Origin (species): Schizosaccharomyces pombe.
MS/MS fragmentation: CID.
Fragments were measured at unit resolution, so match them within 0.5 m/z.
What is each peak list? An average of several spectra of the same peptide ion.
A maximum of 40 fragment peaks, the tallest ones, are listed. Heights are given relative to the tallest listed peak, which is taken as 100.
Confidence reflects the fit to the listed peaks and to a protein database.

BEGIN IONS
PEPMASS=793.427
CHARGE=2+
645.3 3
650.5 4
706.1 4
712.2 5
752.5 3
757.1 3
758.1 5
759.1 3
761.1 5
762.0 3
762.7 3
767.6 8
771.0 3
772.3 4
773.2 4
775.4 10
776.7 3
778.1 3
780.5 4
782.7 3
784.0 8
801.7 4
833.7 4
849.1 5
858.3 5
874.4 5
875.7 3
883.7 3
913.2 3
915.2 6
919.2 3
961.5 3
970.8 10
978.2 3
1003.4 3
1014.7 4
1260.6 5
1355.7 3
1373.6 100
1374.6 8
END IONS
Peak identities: {"y(7)": 712.2, "b(8)": 874.4, "b(9)": 961.5, "b(12)": 1260.6, "b(13)": 1373.6, "b(13)-H2O": 1355.7, "p-H2O^2": 784.0, "b(13) iso1": 1374.6}
Assignment: FENLVASLSDALIPP (fairly high, 90%)
Molecular formula: C73H116N16O23 | Share of listed intensity explained: 50% | Bonds covered: 4 of 14 | Protein match: Chromatin structure-remodeling complex subunit rsc1 (rsc1, O74964) | Residues: 789-803